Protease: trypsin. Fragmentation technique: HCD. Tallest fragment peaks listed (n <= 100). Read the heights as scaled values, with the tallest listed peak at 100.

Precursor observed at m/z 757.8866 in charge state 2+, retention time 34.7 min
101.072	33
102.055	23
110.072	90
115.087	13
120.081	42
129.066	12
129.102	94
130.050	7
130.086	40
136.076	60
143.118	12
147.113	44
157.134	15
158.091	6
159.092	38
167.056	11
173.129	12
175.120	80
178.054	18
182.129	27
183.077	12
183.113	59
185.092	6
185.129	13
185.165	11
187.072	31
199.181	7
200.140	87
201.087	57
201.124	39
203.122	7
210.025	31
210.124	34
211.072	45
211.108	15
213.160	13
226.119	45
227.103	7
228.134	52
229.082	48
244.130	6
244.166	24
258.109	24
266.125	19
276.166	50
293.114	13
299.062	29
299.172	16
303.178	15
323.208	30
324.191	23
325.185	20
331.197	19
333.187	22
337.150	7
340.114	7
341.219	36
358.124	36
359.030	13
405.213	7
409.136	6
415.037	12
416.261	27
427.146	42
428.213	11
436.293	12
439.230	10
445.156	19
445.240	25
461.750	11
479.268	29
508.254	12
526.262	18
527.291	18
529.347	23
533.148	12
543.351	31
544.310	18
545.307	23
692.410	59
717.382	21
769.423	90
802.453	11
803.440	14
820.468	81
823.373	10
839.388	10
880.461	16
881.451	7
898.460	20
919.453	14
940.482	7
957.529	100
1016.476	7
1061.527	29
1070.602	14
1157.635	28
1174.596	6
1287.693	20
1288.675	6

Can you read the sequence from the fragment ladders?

The neutral mass is 1513.759 Da for the 2+ precursor at m/z 757.8866.

For the y series, read from the C-terminus and start from water plus a proton (19.018):
y1 175.120: +156.102 = R
y2 303.178: +128.058 = Q
y3 416.261: +113.083 = L/I
y4 529.347: +113.086 = L/I
y5 692.410: +163.063 = Y
y6 820.468: +128.058 = Q
y7 957.529: +137.061 = H
y8 1070.602: +113.073 = L/I
y9 1157.635: +87.033 = S
Taking the last y ion from MH+ leaves 357.13 = an unresolved gap

With a proton (1.007) as the starting point, the b ladder from the N-terminus reads:
b2 229.082: +228.075 = a gap consistent with M + P, or N + N
b3 358.124: +129.042 = E
b4 445.156: +87.032 = S

Result: <gap 228.075>ESLHQYLLQR, incomplete where a mass is shown. L is written for L/I.

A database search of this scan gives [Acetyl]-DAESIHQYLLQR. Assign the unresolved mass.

- [Acetyl]-DA: calculated 228.075, observed 228.075
Its calculated mass is 1513.753 Da, and the precursor gives 1513.759.

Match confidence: 99%
Interpreted peaks: y1 175.120, y2 303.178, y3 416.261, y4 529.347, y5 692.410, y6 820.468, y7 957.529, y7^2 479.268, y8 1070.602, y9 1157.635, b2 229.082, b3 358.124, b4 445.156, y1-17 158.091, y6-17 803.440, y8-17^2 527.291, b2-18 211.072, b3-18 340.114, b4-18 427.146, a1 130.050, a2 201.087, internal QYL 405.213, Q immonium 101.072, E immonium 102.055, H immonium 110.072, Y immonium 136.076